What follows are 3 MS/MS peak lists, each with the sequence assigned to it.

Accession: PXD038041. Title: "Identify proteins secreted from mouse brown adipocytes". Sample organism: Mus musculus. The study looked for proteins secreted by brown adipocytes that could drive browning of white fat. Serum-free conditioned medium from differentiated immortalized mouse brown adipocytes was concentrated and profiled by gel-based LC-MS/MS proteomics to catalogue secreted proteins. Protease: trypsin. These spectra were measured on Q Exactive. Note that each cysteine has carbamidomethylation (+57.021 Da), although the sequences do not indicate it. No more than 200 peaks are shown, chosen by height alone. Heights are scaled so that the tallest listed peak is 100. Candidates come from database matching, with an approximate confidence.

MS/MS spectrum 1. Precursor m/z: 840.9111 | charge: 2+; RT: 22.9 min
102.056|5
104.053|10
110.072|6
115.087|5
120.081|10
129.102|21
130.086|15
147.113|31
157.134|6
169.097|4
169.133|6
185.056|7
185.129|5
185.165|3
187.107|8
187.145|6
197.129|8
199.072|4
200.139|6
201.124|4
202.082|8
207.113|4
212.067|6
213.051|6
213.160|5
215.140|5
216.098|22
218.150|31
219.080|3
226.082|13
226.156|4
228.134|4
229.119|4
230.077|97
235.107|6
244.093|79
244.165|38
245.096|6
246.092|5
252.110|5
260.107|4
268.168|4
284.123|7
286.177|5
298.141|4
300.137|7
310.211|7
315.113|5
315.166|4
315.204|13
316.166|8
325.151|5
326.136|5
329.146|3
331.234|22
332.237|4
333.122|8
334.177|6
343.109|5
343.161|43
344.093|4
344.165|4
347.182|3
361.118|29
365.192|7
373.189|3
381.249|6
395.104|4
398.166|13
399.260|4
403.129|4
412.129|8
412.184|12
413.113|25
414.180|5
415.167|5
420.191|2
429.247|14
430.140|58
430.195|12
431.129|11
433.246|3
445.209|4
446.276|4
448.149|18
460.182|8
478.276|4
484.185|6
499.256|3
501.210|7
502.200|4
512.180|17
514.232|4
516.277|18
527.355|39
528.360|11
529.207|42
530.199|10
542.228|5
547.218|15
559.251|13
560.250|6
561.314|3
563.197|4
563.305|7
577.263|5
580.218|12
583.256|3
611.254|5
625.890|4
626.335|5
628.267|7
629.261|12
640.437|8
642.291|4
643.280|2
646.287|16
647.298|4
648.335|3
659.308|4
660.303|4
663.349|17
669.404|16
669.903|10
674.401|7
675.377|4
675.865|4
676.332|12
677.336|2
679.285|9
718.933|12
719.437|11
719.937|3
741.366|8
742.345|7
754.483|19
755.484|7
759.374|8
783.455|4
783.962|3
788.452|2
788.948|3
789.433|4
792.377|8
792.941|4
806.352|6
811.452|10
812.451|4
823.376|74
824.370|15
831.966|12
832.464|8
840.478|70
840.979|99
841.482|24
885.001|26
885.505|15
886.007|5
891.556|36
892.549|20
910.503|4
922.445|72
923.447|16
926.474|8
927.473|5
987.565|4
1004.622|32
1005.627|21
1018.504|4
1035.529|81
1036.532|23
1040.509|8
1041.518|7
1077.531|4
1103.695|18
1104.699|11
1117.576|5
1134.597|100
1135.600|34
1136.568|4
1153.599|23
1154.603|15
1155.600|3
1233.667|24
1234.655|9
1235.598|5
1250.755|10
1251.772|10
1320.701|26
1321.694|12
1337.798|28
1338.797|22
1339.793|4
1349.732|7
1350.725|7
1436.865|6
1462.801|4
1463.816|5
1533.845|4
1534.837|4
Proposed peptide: DNMSVVLVCFSNAPK
Posterior probability: 99%
Assigned peaks: 1134.597 y10; 230.077 b2; 1035.529 y9; 823.376 y7; 922.445 y8; 430.140 b4-H2O; 529.207 b5-H2O; 244.165 y2; 1135.600 y10 13C; 147.113 y1; 361.118 b3; 1320.701 y12; 1233.667 y11; 1036.532 y9 13C; 129.102 y1-H2O; 516.277 y5; 448.149 b4; 663.349 y6; 923.447 y8 13C; 646.287 b6; 130.086 y1-NH3; 547.218 b5; 429.247 y4; 315.204 y3; 1321.694 y12 13C; 629.261 b6-NH3; 120.081 immonium F; 104.053 immonium M; 759.374 b7; 333.122 a3; 202.082 a2; 741.366 b7-H2O; 187.107 int. SV; 742.345 b7-NH3; 213.051 b2-NH3; 235.107 int. FS; 212.067 b2-H2O; 806.352 y7-NH3; 343.109 b3-H2O; 286.177 int. SVV; 246.092 int. NM; 213.160 int. VL; 1117.576 y10-NH3; 344.093 b3-NH3; 268.168 int. SVV-H2O; 1018.504 y9-NH3; 226.156 y2-H2O; 399.260 int. SVVL; 260.107 int. VC; 207.113 int. FS-CO; 169.097 int. AP; 185.165 int. VL-CO; 219.080 int. MS; 373.189 int. LVC; 499.256 y5-NH3; 420.191 int. FSNA
Likely also present: NEVSFVIHNLPVLAK [z=2] - 218.150 y2; 244.093 b2; 331.234 y3; 343.161 b3; 430.195 b4; 527.355 y5; 577.263 b5; 640.437 y6; 676.332 b6; 754.483 y7; 926.474 b8; 1004.622 y9; 1040.509 b9; 1103.695 y10; 1153.599 b10; 1250.755 y11; 1337.798 y12; 1436.865 y13; 1462.801 b13; 1533.845 b14

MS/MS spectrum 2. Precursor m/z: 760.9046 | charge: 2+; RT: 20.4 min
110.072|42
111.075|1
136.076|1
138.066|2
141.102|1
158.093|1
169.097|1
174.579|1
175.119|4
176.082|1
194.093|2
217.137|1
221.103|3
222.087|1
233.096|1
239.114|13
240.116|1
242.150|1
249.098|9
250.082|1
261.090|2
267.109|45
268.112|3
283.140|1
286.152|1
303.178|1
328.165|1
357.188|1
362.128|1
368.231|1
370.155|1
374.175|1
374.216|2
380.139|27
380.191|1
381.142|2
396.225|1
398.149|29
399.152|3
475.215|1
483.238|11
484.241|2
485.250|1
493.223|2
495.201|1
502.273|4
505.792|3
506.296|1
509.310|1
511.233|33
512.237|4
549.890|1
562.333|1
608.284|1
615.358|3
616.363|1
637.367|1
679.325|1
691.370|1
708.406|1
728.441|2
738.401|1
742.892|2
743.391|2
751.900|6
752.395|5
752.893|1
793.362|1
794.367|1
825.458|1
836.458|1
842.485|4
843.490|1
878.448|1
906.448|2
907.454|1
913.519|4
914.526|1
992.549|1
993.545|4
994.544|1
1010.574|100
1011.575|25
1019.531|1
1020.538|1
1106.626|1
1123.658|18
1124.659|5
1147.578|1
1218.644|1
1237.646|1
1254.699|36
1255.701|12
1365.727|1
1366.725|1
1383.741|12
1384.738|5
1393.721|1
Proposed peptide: HEMLPANLIQAQR
Posterior probability: 99%
Assigned peaks: 1010.574 y9; 267.109 b2; 110.072 immonium H; 1254.699 y11; 511.233 b4; 398.149 b3; 380.139 b3-H2O; 1011.575 y9 13C; 1123.658 y10; 239.114 a2; 1383.741 y12; 1255.701 y11 13C; 483.238 a4; 249.098 b2-H2O; 751.900 p-H2O++; 1124.659 y10 13C; 1384.738 y12 13C; 752.395 p-H2O++ 13C; 175.119 y1; 512.237 b4 13C; 842.485 y7; 502.273 y4; 993.545 y9-NH3; 913.519 y8; 615.358 y5; 505.792 y9++; 268.112 b2 13C; 399.152 b3 13C; 728.441 y6; 261.090 int. EM; 493.223 b4-H2O; 374.216 y3; 381.142 b3-H2O 13C; 906.448 b8; 484.241 a4 13C; 1019.531 b9; 396.225 int. LPAN; 283.140 int. PAN; 303.178 y2; 679.325 b6; 793.362 b7; 111.075 immonium H 13C; 509.310 int. PANLI; 562.333 y10++; 752.893 p-H2O++ 13C2; 637.367 int. PANLIQ; 374.175 int. EML; 914.526 y8 13C; 1365.727 y12-H2O; 141.102 int. PA-CO; 1366.725 y12-H2O 13C; 843.490 y7 13C; 357.188 y3-NH3; 506.296 y9++ 13C; 1106.626 y10-NH3; 370.155 a3; 994.544 y9-NH3 13C; 616.363 y5 13C; 233.096 int. EM-CO; 608.284 b5; 1020.538 b9 13C; 794.367 b7 13C; 240.116 a2 13C; 169.097 int. PA; 242.150 int. IQ; 825.458 y7-NH3; 286.152 y2-NH3; 907.454 b8 13C; 158.093 y1-NH3

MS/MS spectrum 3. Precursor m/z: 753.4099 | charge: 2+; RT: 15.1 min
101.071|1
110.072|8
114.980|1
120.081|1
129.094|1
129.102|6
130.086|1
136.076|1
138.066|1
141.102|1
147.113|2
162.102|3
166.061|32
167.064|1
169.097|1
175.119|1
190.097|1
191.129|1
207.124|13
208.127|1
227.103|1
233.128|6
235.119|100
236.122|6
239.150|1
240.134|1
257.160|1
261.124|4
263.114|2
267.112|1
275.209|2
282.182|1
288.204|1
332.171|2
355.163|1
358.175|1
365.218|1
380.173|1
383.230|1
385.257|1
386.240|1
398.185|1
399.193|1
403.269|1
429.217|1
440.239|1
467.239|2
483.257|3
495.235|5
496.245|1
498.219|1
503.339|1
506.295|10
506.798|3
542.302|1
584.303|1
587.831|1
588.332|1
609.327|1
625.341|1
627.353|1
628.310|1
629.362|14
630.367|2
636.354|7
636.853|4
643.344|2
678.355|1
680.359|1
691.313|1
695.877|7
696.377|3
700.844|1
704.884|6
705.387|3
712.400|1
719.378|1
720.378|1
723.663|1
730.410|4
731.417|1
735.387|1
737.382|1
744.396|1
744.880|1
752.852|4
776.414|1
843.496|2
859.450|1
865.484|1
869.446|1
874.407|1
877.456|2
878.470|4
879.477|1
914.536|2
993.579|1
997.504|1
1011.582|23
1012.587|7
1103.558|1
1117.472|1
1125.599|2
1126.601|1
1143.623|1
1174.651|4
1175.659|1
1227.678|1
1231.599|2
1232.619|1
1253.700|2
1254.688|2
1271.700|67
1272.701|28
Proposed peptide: PHPYPALTPEQKK
Posterior probability: 99%
Assigned peaks: 235.119 b2; 1271.700 y11; 1272.701 y11 13C; 1011.582 y9; 629.362 y5; 207.124 a2; 506.295 y9++; 110.072 immonium H; 636.354 y11++; 1012.587 y9 13C; 695.877 y12-H2O++; 233.128 int. PY-CO; 129.102 y1-H2O; 704.884 y12++; 236.122 b2 13C; 495.235 b4; 730.410 y6; 636.853 y11++ 13C; 1174.651 y10; 261.124 int. PY; 696.377 y12-H2O++ 13C; 483.257 int. PEQK; 506.798 y9++ 13C; 705.387 y12++ 13C; 843.496 y7; 1254.688 y11-NH3; 467.239 a4; 147.113 y1; 914.536 y8; 630.367 y5 13C; 1253.700 y11-H2O; 643.344 int. PYPALT; 275.209 y2; 877.456 b8; 332.171 b3; 1231.599 b11; 355.163 int. PEQ; 542.302 int. PYPAL; 403.269 y3; 398.185 int. HPY; 169.097 int. PA; 1103.558 b10; 744.396 p-H2O++; 385.257 y3-H2O; 776.414 b7; 1175.659 y10 13C; 282.182 int. PAL; 130.086 y1-NH3; 993.579 y9-H2O; 257.160 int. QK; 588.332 y10++ 13C; 587.831 y10++; 731.417 y6 13C; 680.359 b12++; 383.230 int. PALT; 208.127 a2 13C; 136.076 immonium Y; 227.103 int. PE; 386.240 y3-NH3; 859.450 b8-H2O; 141.102 int. PA-CO; 712.400 y6-H2O; 429.217 int. PYPA; 358.175 int. PYP; 101.071 immonium Q; 627.353 y11-H2O++; 609.327 int. PALTPE